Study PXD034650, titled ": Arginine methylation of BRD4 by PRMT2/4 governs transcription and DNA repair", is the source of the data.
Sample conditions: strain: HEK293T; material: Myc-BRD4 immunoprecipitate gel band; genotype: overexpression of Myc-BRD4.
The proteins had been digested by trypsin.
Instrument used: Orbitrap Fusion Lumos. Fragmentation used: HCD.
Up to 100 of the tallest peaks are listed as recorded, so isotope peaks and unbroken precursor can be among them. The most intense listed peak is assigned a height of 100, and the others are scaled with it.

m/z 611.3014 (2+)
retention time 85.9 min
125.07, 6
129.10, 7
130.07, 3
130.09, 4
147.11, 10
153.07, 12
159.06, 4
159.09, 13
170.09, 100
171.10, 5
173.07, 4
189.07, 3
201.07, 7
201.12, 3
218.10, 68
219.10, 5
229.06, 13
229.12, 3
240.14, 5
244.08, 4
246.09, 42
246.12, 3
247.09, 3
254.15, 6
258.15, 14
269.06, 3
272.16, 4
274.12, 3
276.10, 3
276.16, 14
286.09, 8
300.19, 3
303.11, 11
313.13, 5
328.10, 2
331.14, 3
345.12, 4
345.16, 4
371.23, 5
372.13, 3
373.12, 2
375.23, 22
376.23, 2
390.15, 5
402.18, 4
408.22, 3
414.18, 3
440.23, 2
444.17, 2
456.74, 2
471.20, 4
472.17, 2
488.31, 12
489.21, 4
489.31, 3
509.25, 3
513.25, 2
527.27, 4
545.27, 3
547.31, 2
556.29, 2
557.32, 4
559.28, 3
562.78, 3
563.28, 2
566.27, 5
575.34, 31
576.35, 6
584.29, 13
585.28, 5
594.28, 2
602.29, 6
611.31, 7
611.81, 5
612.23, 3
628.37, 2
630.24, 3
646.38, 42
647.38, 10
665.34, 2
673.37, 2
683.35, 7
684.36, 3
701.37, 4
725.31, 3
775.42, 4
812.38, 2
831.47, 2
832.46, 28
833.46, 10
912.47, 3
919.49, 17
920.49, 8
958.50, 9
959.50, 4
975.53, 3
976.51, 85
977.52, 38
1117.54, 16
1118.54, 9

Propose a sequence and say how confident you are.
{"NMGSWASLVQ[+0.9840]K": "near certain"}

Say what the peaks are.
y1+ = 147.11 | y2+ = 276.16 | y3+ = 375.23 | y4+ = 488.31 | y5+ = 575.34 | y6+ = 646.38 | y7+ = 832.46 | y8+ = 919.49 | y9+ = 976.51 | b2+ = 246.09 | b3+ = 303.11 | b4+ = 390.15 | y1-H2O+ = 129.10 | y1-NH3+ = 130.09 | y2-H2O+ = 258.15 | y6-H2O+ = 628.37 | y7-NH3++ = 408.22 | y9-H2O+ = 958.50 | y10-H2O++ = 545.27 | b2-NH3+ = 229.06 | b3-NH3+ = 286.09 | b4-H2O+ = 372.13 | b4-NH3+ = 373.12 | b6-NH3+ = 630.24 | a2+ = 218.10 | prec-H2O++ = 602.29 | int MG = 189.07 | int SL = 201.12 | int VQ[+0.9840] = 229.12 | int ASL-H2O = 254.15 | int ASL = 272.16 | int SW = 274.12 | int MGS = 276.10 | int SLV = 300.19 | int GSW-H2O = 313.13 | int GSW = 331.14 | int SWA = 345.16 | int ASLV = 371.23 | int GSWA = 402.18 | immonium W = 159.09 | a2+ 13C = 219.10 | b2+ 13C = 247.09 | y3+ 13C = 376.23 | y4+ 13C = 489.31 | y5+ 13C = 576.35 | y6+ 13C = 647.38 | y7+ 13C = 833.46 | y8+ 13C = 920.49 | y9-H2O+ 13C = 959.50 | y9+ 13C = 977.52